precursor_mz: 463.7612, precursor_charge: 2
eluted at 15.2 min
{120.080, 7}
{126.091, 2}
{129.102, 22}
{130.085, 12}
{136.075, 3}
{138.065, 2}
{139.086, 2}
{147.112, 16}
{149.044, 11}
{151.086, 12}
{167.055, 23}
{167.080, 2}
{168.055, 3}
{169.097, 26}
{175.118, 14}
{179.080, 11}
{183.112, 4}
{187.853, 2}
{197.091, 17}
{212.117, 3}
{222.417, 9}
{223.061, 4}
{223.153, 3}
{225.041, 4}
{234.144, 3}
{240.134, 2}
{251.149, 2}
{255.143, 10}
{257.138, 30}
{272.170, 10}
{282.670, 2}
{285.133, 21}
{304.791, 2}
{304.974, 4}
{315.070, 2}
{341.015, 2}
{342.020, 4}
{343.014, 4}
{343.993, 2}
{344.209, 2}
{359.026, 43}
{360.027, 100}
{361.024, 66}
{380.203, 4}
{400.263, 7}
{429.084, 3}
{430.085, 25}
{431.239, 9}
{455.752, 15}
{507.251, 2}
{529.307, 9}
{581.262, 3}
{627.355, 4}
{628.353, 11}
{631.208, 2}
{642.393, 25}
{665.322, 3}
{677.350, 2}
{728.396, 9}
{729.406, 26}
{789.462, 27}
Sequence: HFIEKPR
Chance of being right: 99%
Lower-ranked matches: none found
Elemental formula: C43H67N13O10; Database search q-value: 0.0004; Source protein: Neuroblastoma amplified sequence (Nbas, E9Q411); Residues: 1912-1918; Neutral mass: 925.508 Da; Stretches of unproven order: none
Marked peaks:
257.138  a2
789.462  y6
642.393  y5
285.133  b2
175.118  y1
255.143  y2-NH3
272.170  y2
529.307  y4
400.263  y3
120.080  Imm-F
380.203  b3-H2O

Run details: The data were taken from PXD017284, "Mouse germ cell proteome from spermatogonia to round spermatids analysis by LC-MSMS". Source organism: Mus musculus. Conditions of this sample: material: male germ cells; fraction: fraction 3. Protein digestion was performed with trypsin. The instrument was Q Exactive HF, and the fragmentation method was HCD.